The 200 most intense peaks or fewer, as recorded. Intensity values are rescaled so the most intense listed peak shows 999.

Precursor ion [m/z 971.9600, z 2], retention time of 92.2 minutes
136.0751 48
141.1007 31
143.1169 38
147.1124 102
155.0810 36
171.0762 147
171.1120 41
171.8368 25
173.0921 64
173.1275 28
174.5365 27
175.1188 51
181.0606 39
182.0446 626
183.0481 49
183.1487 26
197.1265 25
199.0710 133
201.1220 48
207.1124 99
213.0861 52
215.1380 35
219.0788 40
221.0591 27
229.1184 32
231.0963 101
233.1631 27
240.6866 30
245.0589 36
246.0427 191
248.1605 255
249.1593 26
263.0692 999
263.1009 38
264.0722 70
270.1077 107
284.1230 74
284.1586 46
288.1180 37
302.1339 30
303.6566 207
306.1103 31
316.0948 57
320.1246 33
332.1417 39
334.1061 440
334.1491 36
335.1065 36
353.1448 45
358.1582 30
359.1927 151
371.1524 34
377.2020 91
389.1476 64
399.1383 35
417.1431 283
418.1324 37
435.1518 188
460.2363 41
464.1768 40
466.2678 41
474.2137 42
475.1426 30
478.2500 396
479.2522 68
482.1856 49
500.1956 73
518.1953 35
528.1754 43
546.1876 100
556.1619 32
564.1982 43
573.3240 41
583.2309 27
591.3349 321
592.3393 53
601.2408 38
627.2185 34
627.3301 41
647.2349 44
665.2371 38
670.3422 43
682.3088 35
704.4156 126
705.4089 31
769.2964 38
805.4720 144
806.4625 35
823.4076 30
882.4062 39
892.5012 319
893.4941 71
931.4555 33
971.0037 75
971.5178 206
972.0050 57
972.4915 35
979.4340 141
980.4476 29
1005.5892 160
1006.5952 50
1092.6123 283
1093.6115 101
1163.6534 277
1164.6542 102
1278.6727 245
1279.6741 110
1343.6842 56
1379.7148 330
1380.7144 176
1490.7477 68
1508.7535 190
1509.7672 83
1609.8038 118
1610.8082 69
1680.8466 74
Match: DM[Oxidation]ATETDASLSTLLTETK, very high, 99%
Mods: oxidation on M2
Formula: C79H135N19O35S
Monoisotopic mass: 1941.9089 Da
Precursor error: -1.8 ppm
Share of listed intensity explained: 69%
Backbone bonds with an ion: 16 of 17
Taxon: Homo sapiens
Neutral mass: 1941.905 Da
Stretches of unproven order: D1-M2
Annotated peaks:
- 147.1124: y1
- 248.1605: y2
- 377.2020: y3
- 478.2500: y4
- 591.3349: y5
- 704.4156: y6
- 805.4720: y7
- 892.5012: y8
- 1005.5892: y9
- 1092.6123: y10
- 1163.6534: y11
- 1278.6727: y12
- 1379.7148: y13
- 1508.7535: y14
- 1609.8038: y15
- 1680.8466: y16
- 263.0692: b2
- 334.1061: b3
- 435.1518: b4
- 564.1982: b5
- 665.2371: b6
- 359.1927: y3-H2O
- 460.2363: y4-H2O
- 573.3240: y5-H2O
- 1490.7477: y14-H2O
- 199.0710: b2-CH4SO
- 245.0589: b2-H2O
- 270.1077: b3-CH4SO
- 316.0948: b3-H2O
- 371.1524: b4-CH4SO
- 417.1431: b4-H2O
- 500.1956: b5-CH4SO
- 546.1876: b5-H2O
- 601.2408: b6-CH4SO
- 647.2349: b6-H2O
- 306.1103: a3
- 155.0810: int(AT-H2O)
- 173.0921: int(AT)
- 173.1275: int(SL-CO)
- 197.1265: int(TL-H2O)
- 201.1220: int(SL)
- 213.0861: int(TE-H2O)
- 215.1380: int(TL)
- 219.0788: int(M[Oxidation]A)
- 231.0963: int(TE)
- 284.1230: int(ATE-H2O)
- 288.1180: int(TDA)
- 302.1339: int(ATE)
- 320.1246: int(M[Oxidation]AT)
- 332.1417: int(TET)
- 264.0722: b2 isotope
- 335.1065: b3 isotope
- 479.2522: y4 isotope
- 592.3393: y5 isotope
- 1006.5952: y9 isotope
- 1093.6115: y10 isotope
- 1164.6542: y11 isotope
- 1279.6741: y12 isotope
- 1380.7144: y13 isotope
- 1509.7672: y14 isotope
- 1610.8082: y15 isotope

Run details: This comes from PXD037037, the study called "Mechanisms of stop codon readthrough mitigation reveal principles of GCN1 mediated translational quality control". The study covers Caenorhabditis elegans and Homo sapiens. The digestion used trypsin. Acquired on Q Exactive HF with HCD.